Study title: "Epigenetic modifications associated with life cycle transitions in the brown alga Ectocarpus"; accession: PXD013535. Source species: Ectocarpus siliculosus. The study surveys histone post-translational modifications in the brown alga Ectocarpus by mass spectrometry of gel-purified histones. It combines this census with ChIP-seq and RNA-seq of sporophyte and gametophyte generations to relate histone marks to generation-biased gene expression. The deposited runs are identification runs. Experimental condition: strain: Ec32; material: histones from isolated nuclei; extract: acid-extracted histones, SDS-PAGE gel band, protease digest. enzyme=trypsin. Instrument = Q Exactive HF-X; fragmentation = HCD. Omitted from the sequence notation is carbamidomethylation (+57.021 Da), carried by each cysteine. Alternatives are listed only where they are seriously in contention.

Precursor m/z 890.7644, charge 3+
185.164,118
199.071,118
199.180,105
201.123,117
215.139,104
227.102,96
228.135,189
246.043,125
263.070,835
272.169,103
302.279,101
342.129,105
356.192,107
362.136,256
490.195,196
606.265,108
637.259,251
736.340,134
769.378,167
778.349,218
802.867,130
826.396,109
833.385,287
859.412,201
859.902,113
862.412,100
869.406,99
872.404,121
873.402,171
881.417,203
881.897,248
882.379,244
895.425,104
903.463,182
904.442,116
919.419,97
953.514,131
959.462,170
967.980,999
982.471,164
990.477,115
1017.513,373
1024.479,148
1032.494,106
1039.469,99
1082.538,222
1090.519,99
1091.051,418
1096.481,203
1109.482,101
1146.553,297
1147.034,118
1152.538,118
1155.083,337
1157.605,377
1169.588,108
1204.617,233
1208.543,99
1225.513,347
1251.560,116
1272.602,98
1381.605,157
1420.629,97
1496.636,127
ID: DM(+15.99)VQFVPFRDFN(+0.98)GFGSAAQHALAK [0.85]
Mods: oxidation on M2 and deamidation on N12 | Formula: C121H176N32O35S | Monoisotopic mass: 2669.2697 Da | Mass error: +0.6 ppm | Intensity explained: 54% | Cleavages seen: 9 of 23 | Protein match: Similar to copine VIII isoform 2 (Esi_0144_0057, D7FKI8) | Organism: Ectocarpus siliculosus | Neutral mass: 2669.271 Da
Fragment ions: y10 at 953.514; y12 at 1157.605; y18++ at 967.980; y19++ at 1017.513; y20++ at 1091.051; y21++ at 1155.083; y22++ at 1204.617; b2 at 263.070; b3 at 362.136; b4 at 490.195; b5 at 637.259; b6 at 736.340; b7 at 833.385; b10 at 1251.560; y2-NH3 at 201.123; y18-NH3++ at 959.462; y20-NH3++ at 1082.538; y21-NH3++ at 1146.553; b2-CH4SO at 199.071; b11-NH3 at 1381.605; b12-NH3 at 1496.636; internal-VQ at 228.135; internal-PFRDFN(+0.98) at 778.349